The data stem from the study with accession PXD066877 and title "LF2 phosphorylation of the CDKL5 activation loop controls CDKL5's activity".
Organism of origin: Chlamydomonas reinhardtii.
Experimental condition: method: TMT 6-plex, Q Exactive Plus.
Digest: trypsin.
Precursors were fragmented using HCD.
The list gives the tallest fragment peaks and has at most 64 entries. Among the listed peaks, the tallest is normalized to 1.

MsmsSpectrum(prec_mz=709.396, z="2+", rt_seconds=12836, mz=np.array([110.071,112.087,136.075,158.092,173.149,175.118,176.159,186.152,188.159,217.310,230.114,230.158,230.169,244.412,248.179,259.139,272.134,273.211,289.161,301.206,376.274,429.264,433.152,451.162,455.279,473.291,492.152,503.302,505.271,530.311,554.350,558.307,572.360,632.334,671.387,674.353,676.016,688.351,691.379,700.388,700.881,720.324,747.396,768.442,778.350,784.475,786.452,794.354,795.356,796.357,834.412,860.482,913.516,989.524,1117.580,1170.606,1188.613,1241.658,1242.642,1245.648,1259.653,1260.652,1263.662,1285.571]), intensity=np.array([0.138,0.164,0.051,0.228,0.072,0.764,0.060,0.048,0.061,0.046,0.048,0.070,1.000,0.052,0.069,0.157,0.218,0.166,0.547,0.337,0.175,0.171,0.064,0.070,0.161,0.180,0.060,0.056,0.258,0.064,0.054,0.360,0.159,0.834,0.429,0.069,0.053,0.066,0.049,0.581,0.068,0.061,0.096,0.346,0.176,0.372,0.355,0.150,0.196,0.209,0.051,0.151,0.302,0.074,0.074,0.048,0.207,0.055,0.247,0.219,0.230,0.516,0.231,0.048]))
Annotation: 175.12: y1 +R; 505.27: y5; 747.40: y7 +IE; 860.48: y8 +L; 989.52: y9 +E; 1117.58: y10 +Q; 301.21: b1 +[TMT6plex]-A; 429.26: b2 +Q; 558.31: b3 +E; 671.39: b4 +L; 784.48: b5 +I; 913.52: b6 +E; 158.09: y1-NH3; 259.14: y2-NH3; 273.21: a1; 530.31: a3; 700.39: prec-H2O^2; 700.88: prec-NH3^2; 230.11: int. TGA; 112.09: imm. R-NH3; 230.17: cleaved tag
Shortlist:
- [TMT6plex]-AQELIETGATR [very strong]
Modified residues: a TMT 6/10/11-plex tag on the N-terminus
Monoisotopic mass: 1416.7775 Da
Intensity explained: 46%
Precursor neutral mass: 1416.777 Da
Order not fixed by the main ion series: T7-T10